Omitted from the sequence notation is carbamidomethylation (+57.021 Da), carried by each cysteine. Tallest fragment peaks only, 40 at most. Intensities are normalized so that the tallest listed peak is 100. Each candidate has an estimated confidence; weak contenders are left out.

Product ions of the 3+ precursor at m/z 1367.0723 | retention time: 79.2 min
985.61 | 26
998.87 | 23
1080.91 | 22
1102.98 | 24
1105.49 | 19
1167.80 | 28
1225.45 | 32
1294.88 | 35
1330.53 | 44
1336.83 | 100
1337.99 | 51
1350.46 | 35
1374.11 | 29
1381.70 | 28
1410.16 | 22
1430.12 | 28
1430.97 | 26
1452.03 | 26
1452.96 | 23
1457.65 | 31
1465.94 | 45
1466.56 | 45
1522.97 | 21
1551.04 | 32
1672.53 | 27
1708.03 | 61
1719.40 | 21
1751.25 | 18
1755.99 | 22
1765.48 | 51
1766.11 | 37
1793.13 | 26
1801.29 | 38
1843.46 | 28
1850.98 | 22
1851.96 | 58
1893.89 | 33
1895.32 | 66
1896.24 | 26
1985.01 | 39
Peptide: no peptide assigned
Observed mass: 4098.195 Da

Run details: Organism: Bacillus subtilis subsp. subtilis str. 168. Sample conditions: strain: 168 trp+; material: cells (intracellular proteins); extract: Lys-C digest; method: LTQ Orbitrap Elite, CID. Fragmentation used: CID. Fragment m/z values are accurate only to about 0.5.